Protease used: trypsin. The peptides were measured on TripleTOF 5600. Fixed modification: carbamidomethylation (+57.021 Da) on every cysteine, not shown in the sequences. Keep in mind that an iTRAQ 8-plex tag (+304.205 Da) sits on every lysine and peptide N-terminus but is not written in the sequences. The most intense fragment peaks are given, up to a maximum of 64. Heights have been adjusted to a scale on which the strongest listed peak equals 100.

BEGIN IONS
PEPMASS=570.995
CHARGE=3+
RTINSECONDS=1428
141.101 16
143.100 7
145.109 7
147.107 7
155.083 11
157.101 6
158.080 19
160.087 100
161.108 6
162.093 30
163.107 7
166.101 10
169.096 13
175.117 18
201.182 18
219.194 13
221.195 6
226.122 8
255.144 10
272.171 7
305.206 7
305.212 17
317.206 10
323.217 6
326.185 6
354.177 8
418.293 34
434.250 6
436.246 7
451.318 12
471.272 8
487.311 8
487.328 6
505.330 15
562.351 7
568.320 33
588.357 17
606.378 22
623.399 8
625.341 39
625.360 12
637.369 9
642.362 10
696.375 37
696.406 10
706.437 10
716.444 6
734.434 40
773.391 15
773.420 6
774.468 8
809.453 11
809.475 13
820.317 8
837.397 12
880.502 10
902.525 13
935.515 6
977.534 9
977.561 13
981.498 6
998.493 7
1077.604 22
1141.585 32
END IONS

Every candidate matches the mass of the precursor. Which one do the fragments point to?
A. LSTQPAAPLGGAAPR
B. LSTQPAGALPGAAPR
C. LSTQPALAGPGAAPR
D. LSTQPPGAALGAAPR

C = LSTQPALAGPGAAPR. Ion types: b and y; matched: 11 for A, 12 for B, 14 for C and 9 for D.

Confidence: very strong
Annotation: y1 at 175.117 | y2-17 at 255.144 | y2 at 272.171 | cleaved tag at 305.212 | y3-17 at 326.185 | b1 at 418.293 | y5 at 471.272 | b2-18 at 487.311 | b2 at 505.330 | y6 at 568.320 | b3-18 at 588.357 | b3 at 606.378 | y7 at 625.341 | y8 at 696.375 | a4 at 706.437 | b4 at 734.434 | y9 at 809.453 | y10 at 880.502 | b6 at 902.525 | y11 at 977.561